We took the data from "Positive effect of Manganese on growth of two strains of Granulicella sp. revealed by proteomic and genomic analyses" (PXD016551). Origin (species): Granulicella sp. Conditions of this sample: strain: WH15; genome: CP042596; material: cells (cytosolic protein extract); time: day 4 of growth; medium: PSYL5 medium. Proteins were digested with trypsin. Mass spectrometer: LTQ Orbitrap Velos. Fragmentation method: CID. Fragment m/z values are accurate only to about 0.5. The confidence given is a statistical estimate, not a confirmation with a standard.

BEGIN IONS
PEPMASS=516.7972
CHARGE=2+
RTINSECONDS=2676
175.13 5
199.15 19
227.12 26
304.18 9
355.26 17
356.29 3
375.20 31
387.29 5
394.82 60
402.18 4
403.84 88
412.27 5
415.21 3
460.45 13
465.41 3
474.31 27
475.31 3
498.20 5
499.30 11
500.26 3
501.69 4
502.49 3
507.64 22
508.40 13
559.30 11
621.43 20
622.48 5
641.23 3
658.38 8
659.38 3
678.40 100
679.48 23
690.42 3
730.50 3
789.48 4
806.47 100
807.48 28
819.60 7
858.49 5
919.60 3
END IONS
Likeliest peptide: LLQGFVAER
Assignment confidence: high
PTMs: none
Formula: C47H77N13O13
Calculated monoisotopic mass: 1031.5764 Da
Precursor mass error: +3.4 ppm
Share of listed intensity explained: 90%
Cleavages seen: 8 of 8
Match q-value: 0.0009
Protein: Small ribosomal subunit protein bS18 (rpsR, A0A7W7ZCE0)
Precursor neutral mass: 1031.580 Da
Residues whose order the peaks leave open: none
Fragment matches:
| m/z | ion |
|---|---|
| 175.13 | y1 |
| 304.18 | y2 |
| 375.20 | y3 |
| 474.31 | y4 |
| 621.43 | y5 |
| 678.40 | y6 |
| 806.47 | y7 |
| 403.84 | y7^2+ |
| 919.60 | y8 |
| 460.45 | y8^2+ |
| 227.12 | b2 |
| 355.26 | b3 |
| 412.27 | b4 |
| 559.30 | b5 |
| 658.38 | b6 |
| 858.49 | b8 |
| 789.48 | y7-NH3 |
| 394.82 | y7-H2O^2+ |
| 199.15 | a2 |
| 507.64 | p-H2O^2+ |
| 356.29 | b3 13C |
| 475.31 | y4 13C |
| 622.48 | y5 13C |
| 659.38 | b6 13C |
| 679.48 | y6 13C |
| 807.48 | y7 13C |